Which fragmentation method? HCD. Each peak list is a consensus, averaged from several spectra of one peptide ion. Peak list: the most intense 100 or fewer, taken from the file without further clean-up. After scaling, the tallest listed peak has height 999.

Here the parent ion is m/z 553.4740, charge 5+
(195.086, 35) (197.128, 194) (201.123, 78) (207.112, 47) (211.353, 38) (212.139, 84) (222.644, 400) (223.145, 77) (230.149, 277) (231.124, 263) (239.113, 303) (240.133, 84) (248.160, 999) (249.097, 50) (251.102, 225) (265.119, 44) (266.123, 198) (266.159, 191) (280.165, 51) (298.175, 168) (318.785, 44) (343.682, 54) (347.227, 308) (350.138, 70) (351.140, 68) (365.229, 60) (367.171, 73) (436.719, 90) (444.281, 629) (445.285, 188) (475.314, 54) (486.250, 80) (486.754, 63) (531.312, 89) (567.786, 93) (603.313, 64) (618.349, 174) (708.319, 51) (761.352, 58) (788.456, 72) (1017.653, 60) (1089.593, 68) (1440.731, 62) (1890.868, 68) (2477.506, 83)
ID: ADYEKHKVYAC[+57.0215]EVTH[+15.9949]QGLSSPVTK - 0.90
Modifications: carbamidomethylation on C11 and oxidation on H15 | Molecular formula: C120H187N33O40S | Calculated monoisotopic mass: 2762.3334 Da | Matched intensity: 68%
Annotation: 197.128 PV internal, 201.123 VT internal, 222.644 y4 2+, 223.145 y4 2+ isotope, 230.149 y2-H2O, 248.160 y2, 266.159 y5 2+, 280.165 PVT-H2O internal, 298.175 PVT internal, 347.227 y3, 350.138 b3, 365.229 HKV internal, 436.719 b7 2+, 444.281 y4, 445.285 y4 isotope, 486.250 b8 2+, 486.754 b8 2+ isotope, 531.312 y5, 567.786 b9 2+, 603.313 b10 2+, 618.349 y6, 788.456 y8